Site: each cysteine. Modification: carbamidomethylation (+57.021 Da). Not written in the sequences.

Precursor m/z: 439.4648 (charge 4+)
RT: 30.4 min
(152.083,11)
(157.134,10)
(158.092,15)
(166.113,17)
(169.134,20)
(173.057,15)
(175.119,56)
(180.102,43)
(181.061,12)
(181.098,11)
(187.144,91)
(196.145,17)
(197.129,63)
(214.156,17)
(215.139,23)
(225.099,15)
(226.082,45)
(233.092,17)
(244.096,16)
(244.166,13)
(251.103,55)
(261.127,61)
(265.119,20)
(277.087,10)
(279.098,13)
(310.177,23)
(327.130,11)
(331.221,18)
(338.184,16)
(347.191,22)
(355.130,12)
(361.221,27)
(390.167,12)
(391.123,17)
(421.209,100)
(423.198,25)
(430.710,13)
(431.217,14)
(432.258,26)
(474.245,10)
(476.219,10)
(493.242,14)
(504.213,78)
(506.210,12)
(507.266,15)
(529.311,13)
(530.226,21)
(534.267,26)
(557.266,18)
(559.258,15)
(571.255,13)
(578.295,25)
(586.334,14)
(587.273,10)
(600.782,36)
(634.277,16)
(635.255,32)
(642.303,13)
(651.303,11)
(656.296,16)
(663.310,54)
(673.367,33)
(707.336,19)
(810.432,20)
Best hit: QINAQSGAHCELDRR - 0.90
Mods: only the fixed ones
Formula: C69H115N27O25S
Theoretical neutral mass: 1753.8278 Da
Mass error: +1.3 ppm
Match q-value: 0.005
Observed mass: 1753.830 Da
Stretches of unproven order: Q1-Q5, G7-A8, H9-D13
What each peak is: 158.092 [y1-NH3], 166.113 [y2(2+)], 175.119 [y1], 214.156 [a2], 331.221 [y2], 338.184 [b3-H2O], 493.242 [y7(2+)], 557.266 [y9(2+)], 600.782 [y10(2+)], 656.296 [y11-NH3(2+)]

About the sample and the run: organism=Bombyx mori. Sample conditions: material: whole animal; time: egg, freshly laid (white); stage: egg. Digestion: trypsin. MS instrument: Orbitrap Exploris 480 | fragmentation: HCD.